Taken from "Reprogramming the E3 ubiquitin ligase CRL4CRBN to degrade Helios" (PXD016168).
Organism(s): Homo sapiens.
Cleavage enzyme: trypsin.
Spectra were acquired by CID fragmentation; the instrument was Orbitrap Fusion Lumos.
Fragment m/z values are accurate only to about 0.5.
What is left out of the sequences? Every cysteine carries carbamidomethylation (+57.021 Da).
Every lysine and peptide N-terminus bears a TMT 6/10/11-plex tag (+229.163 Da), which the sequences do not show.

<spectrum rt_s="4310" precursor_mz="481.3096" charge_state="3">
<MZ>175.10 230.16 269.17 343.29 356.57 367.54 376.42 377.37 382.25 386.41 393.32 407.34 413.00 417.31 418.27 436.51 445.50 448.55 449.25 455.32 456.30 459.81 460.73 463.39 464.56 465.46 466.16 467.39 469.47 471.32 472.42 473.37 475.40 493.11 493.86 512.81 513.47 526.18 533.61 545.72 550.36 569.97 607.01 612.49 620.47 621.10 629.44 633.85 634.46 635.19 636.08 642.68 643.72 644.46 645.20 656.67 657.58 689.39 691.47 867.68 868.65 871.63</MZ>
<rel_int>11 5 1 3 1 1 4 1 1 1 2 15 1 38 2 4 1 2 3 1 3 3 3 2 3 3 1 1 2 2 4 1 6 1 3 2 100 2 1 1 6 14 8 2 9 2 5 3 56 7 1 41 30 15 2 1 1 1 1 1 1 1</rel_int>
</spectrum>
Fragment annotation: 175.10 [y1] | 417.31 [y3] | 629.44 [y5] | 493.86 [y6²⁺] | 550.36 [y7²⁺] | 343.29 [b1] | 456.30 [b2] | 407.34 [b3²⁺] | 513.47 [b5²⁺] | 569.97 [b6²⁺] | 634.46 [b7²⁺] | 475.40 [parent-H2O³⁺] | 418.27 [y3+i]
Candidate: LLKPDIER (99%)
Mods: only the fixed ones
Intensity explained: 58%
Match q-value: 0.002
From protein: Transcription elongation factor, mitochondrial (TEFM, Q96QE5)
Residues: 154-161
Organism: Homo sapiens
Neutral mass: 1440.907 Da